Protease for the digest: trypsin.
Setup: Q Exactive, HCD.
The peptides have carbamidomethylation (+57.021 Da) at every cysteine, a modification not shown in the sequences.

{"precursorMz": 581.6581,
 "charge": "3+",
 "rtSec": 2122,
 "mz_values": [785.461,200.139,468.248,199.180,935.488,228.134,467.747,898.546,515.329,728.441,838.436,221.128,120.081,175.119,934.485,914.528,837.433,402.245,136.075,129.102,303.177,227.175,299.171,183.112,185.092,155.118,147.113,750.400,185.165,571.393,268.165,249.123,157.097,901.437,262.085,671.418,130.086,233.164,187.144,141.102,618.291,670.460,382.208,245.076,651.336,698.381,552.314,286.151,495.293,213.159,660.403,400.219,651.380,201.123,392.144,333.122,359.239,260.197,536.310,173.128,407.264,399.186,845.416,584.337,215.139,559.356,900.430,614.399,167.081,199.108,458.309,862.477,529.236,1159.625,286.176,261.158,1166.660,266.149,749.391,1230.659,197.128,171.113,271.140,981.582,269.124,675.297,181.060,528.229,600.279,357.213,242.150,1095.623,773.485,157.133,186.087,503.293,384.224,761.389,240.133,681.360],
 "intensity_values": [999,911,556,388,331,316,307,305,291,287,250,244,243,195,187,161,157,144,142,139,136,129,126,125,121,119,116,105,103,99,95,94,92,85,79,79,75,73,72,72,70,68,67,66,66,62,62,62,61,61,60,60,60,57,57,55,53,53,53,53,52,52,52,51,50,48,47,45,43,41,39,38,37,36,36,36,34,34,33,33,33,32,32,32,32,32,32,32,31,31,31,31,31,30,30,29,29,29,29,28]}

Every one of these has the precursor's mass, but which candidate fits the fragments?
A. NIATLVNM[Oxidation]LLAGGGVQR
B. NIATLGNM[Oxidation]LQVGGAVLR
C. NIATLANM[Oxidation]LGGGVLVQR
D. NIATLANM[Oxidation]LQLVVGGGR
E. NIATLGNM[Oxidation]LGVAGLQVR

NIATLANM[Oxidation]LGGGVLVQR, listed as C. Per candidate, the matched b and y ions number 7 for A, 8 for B, 17 for C, 11 for D and 7 for E.

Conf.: 0.99
Assigned peaks: 785.461 = y8; 200.139 = a2; 228.134 = b2; 898.546 = y9; 515.329 = y4; 728.441 = y7; 175.119 = y1; 402.245 = y3; 303.177 = y2; 299.171 = b3; 268.165 = IAT-H2O internal; 671.418 = y6; 382.208 = b4-H2O; 698.381 = b7; 286.151 = y2-NH3; 495.293 = b5-H2O; 400.219 = b4; 333.122 = ANM[Oxidation] internal; 845.416 = b8; 584.337 = b6; 614.399 = y5; 1159.625 = y11; 286.176 = IAT internal; 1166.660 = y12-CH4SO; 1230.659 = y12; 271.140 = GGGV internal; 981.582 = y10-CH4SO; 357.213 = ATLA internal; 1095.623 = y11-CH4SO; 681.360 = b7-NH3
Further peaks fit a co-eluting peptide: LLPSVDEFLK (2+, m/z 580.83): 147.113 = y1; 227.175 = b2; 260.197 = y2; 407.264 = y3; 536.310 = y4; 651.336 = y5; 750.400 = y6; 837.433 = y7; 934.485 = y8